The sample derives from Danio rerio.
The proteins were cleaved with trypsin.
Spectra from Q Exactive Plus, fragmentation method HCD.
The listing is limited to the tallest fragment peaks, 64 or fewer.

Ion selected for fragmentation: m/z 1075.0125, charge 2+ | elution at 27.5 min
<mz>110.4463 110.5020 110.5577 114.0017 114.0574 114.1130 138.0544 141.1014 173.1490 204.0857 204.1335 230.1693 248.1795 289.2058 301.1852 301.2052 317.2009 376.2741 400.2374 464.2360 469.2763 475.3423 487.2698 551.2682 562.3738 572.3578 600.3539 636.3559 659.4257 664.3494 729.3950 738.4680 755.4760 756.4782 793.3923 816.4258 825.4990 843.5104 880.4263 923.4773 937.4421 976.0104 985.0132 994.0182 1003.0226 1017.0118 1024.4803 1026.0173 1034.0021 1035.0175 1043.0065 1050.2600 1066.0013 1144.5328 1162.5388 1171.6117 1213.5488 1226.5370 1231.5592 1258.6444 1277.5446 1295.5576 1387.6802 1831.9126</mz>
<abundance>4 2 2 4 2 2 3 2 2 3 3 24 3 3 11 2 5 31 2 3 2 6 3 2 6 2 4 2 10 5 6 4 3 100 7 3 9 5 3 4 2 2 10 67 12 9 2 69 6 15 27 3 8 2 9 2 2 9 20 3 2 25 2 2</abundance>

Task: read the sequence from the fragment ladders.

The precursor m/z of 1075.0125 at charge 2+ translates to a neutral mass of 2148.010 Da.

The y ladder begins at 19.018 (water plus a proton) and is read from the C-terminus:
y1 376.2741: +357.2563 = K(+229.16)
y2 475.3423: +99.0682 = V
y3 562.3738: +87.0315 = S
y4 659.4257: +97.0519 = P
y5 756.4782: +97.0525 = P
y6 923.4773: +166.9991 = S(+79.97)
Step from the final y ion to the whole peptide (MH+): 1225.54 = an open gap

b fragments, read from the N-terminus, starting with one proton (1.007):
b1 317.2009: +316.1936 = S with the terminal +229.16
b2 464.2360: +147.0351 = M(+15.99)
b3 551.2682: +87.0322 = S
b4 664.3494: +113.0812 = L/I
b5 793.3923: +129.0429 = E
b6 880.4263: +87.0340 = S
b7 937.4421: +57.0158 = G
b8 1024.4803: +87.0382 = S
b10 1226.5370: +202.0567 = a gap that may be D + S (this step gives no order)

These steps get as far as [TMT6plex]-SM[Oxidation]SLESGS{202.0567}S[Phospho]PPSVK[TMT6plex], leaving the gaps open. I and L are not distinguished.

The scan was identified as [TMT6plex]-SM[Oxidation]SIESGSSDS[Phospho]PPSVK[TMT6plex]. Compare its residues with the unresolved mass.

202.0567 Da is SD, whose residues add up to 202.059.
Whole peptide: calculated 2148.006 Da, measured 2148.010.

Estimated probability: 0.99
Peaks accounted for: 230.17 (cleaved tag), 289.21 (a1), 317.20 (b1), 376.27 (y1), 400.24 (b2-CH4SO), 464.24 (b2), 475.34 (y2), 487.27 (b3-CH4SO), 551.27 (b3), 562.37 (y3), 600.35 (b4-CH4SO), 636.36 (a4), 659.43 (y4), 664.35 (b4), 729.40 (b5-CH4SO), 738.47 (y5-H2O), 756.48 (y5), 793.39 (b5), 816.43 (b6-CH4SO), 825.50 (y6-H3PO4), 880.43 (b6), 923.48 (y6), 937.44 (b7), 1024.48 (b8), 1026.02 (precursor-H3PO4++), 1043.01 (precursor-CH4SO++), 1066.00 (precursor-H2O++), 1162.54 (b10-CH4SO), 1171.61 (y10-H3PO4), 1226.54 (b10), 1258.64 (y11-H3PO4), 1295.56 (b11-H3PO4), 1387.68 (y12-H3PO4)